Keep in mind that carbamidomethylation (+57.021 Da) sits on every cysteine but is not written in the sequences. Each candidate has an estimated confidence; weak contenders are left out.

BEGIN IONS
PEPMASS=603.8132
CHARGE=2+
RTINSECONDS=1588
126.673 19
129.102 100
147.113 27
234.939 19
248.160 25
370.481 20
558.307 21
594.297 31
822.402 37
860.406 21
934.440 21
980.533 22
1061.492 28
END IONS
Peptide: KQQLDSCVTK (high, 99%)
Modified residues: only the fixed ones; Chemical formula: C49H87N15O18S; Matched intensity: 69%; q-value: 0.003; From protein: Protein FAM136A (FAM136A, Q96C01); Residues: 104-113; Organism: Homo sapiens; Measured neutral mass: 1205.612 Da; Order not shown by the fragments: K1-Q3, L4-D5, S6-C7
Assignments: 147.113 y1, 248.160 y2, 594.297 y5, 822.402 y7, 860.406 b7, 129.102 y1-H2O, 1061.492 y9-NH3

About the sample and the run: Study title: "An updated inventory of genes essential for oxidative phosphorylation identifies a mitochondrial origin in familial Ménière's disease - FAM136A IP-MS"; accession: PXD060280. Sample organism: Homo sapiens. Immunoprecipitates digested by SP3 on magnetic beads with trypsin, then SCX desalting. Label-free nanoLC on a C18 column with a 130 min gradient, run on an Orbitrap Exploris 480 with DDA and HCD fragmentation. For digestion, trypsin was used. MS/MS on Orbitrap Exploris 480, fragmentation by HCD.